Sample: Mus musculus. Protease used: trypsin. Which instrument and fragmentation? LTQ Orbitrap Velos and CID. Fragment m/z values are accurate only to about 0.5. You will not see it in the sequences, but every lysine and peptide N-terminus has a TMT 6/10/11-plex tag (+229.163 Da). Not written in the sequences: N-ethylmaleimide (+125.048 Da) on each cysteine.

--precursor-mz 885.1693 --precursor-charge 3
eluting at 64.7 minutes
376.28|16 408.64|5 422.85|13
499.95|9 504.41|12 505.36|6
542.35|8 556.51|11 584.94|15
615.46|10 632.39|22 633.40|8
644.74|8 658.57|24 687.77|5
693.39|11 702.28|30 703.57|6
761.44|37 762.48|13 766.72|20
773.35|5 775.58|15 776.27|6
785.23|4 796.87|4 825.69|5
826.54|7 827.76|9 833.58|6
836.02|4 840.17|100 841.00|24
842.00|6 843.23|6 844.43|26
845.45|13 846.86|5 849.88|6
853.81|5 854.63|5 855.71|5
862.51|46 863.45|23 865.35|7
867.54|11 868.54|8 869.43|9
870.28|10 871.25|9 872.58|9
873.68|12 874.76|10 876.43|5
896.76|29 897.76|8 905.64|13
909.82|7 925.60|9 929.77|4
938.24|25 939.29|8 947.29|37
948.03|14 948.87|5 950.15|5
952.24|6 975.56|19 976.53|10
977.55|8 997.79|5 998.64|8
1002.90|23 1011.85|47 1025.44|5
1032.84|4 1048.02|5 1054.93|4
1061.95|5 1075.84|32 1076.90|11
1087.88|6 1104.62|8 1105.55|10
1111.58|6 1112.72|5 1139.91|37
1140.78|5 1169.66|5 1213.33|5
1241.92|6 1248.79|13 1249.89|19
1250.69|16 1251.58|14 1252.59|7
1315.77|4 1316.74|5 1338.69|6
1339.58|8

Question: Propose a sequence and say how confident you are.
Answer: KQEPGLGFSFELTEQQK
Confidence: 0.99
Close rivals: -

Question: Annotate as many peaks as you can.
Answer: [(840.17, "b11++"), (1011.85, "b14++"), (862.51, "y5"), (1139.91, "b16++"), (761.44, "y4"), (947.29, "b13++"), (1075.84, "b15++"), (702.28, "b9++"), (896.76, "b12++ or y14-H2O++"), (844.43, "b3 or y5-H2O"), (938.24, "b13-H2O++"), (658.57, "b8++"), (863.45, "y5 13C"), (632.39, "y3"), (975.56, "y6"), (376.28, "y1"), (584.94, "b7++"), (775.58, "b10++"), (422.85, "b3++"), (905.64, "y14++"), (762.48, "y4 13C"), (504.41, "y2"), (556.51, "b6++"), (976.53, "y6 13C"), (499.95, "b5++"), (1104.62, "y7"), (998.64, "b5"), (633.40, "y3 13C"), (826.54, "b3-H2O"), (1338.69, "y9"), (1315.77, "b8")]

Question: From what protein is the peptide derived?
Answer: Medium-chain specific acyl-CoA dehydrogenase, mitochondrial (Acadm, P45952), residues 30 to 46.

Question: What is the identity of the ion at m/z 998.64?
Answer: You are looking at b5 at m/z 998.64, which corresponds to the first 5 residues (KQEPG), charge 1+.